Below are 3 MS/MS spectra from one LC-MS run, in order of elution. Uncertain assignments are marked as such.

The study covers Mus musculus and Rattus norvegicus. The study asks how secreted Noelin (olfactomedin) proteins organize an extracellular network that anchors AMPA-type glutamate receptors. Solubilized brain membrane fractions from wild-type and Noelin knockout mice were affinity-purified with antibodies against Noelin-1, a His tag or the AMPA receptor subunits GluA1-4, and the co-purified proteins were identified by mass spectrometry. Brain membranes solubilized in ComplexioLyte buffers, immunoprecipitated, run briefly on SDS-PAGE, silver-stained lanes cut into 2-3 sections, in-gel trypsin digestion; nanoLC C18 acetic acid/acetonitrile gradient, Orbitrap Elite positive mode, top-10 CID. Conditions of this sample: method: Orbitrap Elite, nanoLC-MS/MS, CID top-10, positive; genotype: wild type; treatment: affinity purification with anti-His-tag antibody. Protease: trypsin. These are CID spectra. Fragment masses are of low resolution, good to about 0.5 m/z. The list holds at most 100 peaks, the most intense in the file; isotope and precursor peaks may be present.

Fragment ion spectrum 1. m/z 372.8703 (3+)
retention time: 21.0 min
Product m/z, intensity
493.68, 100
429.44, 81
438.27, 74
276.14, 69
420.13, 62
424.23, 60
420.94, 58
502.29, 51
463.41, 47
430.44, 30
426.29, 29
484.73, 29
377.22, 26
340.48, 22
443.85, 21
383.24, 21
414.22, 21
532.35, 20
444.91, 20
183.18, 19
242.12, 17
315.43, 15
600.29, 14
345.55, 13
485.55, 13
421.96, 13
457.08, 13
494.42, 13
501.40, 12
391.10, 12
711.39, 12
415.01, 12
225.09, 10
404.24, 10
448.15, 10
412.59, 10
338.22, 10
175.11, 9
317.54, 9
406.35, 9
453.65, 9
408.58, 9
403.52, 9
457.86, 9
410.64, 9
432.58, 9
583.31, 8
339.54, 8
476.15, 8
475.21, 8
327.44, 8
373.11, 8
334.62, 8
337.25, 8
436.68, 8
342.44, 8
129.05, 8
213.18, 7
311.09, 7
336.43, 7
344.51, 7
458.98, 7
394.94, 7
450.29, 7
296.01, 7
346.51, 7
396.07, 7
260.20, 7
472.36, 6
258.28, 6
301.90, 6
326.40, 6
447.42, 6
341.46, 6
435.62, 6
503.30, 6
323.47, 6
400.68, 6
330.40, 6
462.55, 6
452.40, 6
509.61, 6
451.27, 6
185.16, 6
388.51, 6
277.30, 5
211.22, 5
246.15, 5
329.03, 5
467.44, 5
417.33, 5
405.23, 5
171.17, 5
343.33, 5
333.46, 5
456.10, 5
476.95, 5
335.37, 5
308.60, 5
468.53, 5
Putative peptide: LQQLN[+0.9840]KDTR - tentative, 60% / LQQ[+0.9840]LNKDTR - doubtful, 35%
Precursor neutral mass: 1115.589 Da
Ions assigned, taking the likeliest candidate:
y1 175.11
b2-NH3 225.09
b2 or b4++ 242.12
y2 276.14
y5++ 317.54
y3 391.10
y7++ 438.27
y8++ 502.29

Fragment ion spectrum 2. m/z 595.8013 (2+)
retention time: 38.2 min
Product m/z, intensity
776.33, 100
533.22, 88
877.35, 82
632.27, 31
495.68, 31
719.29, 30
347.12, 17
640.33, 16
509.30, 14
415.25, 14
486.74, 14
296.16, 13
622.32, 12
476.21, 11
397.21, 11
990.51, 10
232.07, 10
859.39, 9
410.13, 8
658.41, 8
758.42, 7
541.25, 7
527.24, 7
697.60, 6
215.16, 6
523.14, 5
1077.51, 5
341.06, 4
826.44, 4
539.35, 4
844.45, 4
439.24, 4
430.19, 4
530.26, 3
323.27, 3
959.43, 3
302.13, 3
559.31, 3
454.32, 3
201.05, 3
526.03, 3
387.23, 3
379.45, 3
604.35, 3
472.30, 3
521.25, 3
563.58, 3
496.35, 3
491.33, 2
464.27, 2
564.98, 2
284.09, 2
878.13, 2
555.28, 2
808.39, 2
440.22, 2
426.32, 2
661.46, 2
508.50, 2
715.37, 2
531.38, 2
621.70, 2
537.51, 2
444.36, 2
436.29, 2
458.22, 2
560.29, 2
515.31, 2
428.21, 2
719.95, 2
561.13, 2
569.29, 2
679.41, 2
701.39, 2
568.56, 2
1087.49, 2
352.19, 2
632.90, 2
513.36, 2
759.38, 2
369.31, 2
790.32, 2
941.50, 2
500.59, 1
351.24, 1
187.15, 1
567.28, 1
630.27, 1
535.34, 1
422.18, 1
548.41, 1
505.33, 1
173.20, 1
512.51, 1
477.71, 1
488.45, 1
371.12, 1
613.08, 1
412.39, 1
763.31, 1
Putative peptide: LSITGSVGEN[+0.9840]GR - confident, 99%
Modifications: deamidation on N10
Monoisotopic mass: 1189.5939 Da
Precursor neutral mass: 1189.588 Da
Ions assigned:
b2 201.05
y2-NH3 215.16
y2 232.07
b3-H2O 296.16
y3 347.12
a4 387.23
b4-H2O 397.21
b4 415.25
y9++ 439.24
b5-H2O 454.32
b5 472.30
y4 476.21
y10-H2O++ 486.74
y10++ 495.68
y5 533.22
y11++ 539.35
b6-H2O 541.25
b6 559.31
y6 632.27
b7-H2O 640.33
b7 658.41
b8 715.37
y7 719.29
y8-H2O 758.42
y8 776.33
b9-H2O 826.44
b9 844.45
y9-H2O 859.39
y9 877.35
b10 959.43
y10 990.51
y11 1077.51

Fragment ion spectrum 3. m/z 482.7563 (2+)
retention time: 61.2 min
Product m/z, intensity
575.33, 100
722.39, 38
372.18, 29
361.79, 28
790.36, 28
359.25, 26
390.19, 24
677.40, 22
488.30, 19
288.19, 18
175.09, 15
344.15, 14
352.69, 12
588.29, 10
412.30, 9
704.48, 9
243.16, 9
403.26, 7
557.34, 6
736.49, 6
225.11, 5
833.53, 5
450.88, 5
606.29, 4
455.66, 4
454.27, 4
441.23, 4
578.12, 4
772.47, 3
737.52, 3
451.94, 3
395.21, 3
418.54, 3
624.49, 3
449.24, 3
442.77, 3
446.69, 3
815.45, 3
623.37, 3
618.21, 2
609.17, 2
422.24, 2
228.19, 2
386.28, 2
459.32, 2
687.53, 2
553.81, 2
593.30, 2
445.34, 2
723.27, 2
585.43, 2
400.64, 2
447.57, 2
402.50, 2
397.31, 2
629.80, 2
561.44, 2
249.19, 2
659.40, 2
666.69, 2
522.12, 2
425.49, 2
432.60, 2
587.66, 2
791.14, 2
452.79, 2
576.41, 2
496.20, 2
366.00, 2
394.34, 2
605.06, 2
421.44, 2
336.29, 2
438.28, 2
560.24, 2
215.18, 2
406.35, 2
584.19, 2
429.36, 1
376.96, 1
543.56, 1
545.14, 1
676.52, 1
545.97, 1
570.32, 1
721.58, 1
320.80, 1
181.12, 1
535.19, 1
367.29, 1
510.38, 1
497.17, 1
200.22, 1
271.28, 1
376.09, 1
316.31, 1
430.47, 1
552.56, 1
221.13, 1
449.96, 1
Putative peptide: [+27.9949]-LTFSEAIR - leaning, 80% / LT[+27.9949]FSEAIR - doubtful, 5%
Precursor neutral mass: 963.498 Da
Ions assigned, taking the likeliest candidate:
y1 175.09
b2-H2O 225.11
b2 243.16
y2 288.19
y6-H2O++ 352.69
y3 359.25
y6++ 361.79
b3-H2O 372.18
b3 390.19
y7++ 412.30
a4 449.24
b4-H2O 459.32
y4 488.30
y5-H2O 557.34
y5 575.33
y5 13C 576.41
b5-H2O 588.29
b5 606.29
b6 677.40
y6-H2O 704.48
y6 722.39
y6 13C 723.27
b7-H2O 772.47
b7 790.36